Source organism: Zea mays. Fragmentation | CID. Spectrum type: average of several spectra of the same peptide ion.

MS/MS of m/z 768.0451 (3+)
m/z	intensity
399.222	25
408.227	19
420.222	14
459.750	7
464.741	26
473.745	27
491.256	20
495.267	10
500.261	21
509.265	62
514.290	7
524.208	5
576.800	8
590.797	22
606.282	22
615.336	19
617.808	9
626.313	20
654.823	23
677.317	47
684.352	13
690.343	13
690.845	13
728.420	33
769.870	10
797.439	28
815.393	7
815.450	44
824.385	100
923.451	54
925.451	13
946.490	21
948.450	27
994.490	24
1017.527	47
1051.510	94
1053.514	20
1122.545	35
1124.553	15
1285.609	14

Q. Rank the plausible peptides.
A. {"[Acetyl]-AGKGSATLSMAYAGAVFADAC[Carbamidomethyl]LK": "near certain, 98%"}

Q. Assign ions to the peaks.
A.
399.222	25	b9-18^2+
408.227	19	b9^2+
420.222	14	y3
459.750	7	?
464.741	26	b10-18^2+
473.745	27	b10^2+
491.256	20	y4
495.267	10	?
500.261	21	b11-18^2+
509.265	62	b11^2+
514.290	7	?
524.208	5	?
576.800	8	?
590.797	22	b12^2+
606.282	22	y5
615.336	19	b7
617.808	9	b13-17^2+
626.313	20	b13^2+
654.823	23	b14^2+
677.317	47	y6
684.352	13	?
690.343	13	b15^2+
690.845	13	b15^2+ M+1
728.420	33	b8
769.870	10	?
797.439	28	b9-18
815.393	7	?
815.450	44	b9
824.385	100	y7
923.451	54	y8
925.451	13	?
946.490	21	b10
948.450	27	?
994.490	24	y9
1017.527	47	b11
1051.510	94	y10
1053.514	20	?
1122.545	35	y11
1124.553	15	?
1285.609	14	y12

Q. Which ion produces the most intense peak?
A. m/z 824.385 is y7: the last 7 residues (FADACLK), charge 1+.

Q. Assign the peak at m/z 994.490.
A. That peak, m/z 994.490, is y9: the last 9 residues (AVFADACLK), charge 1+.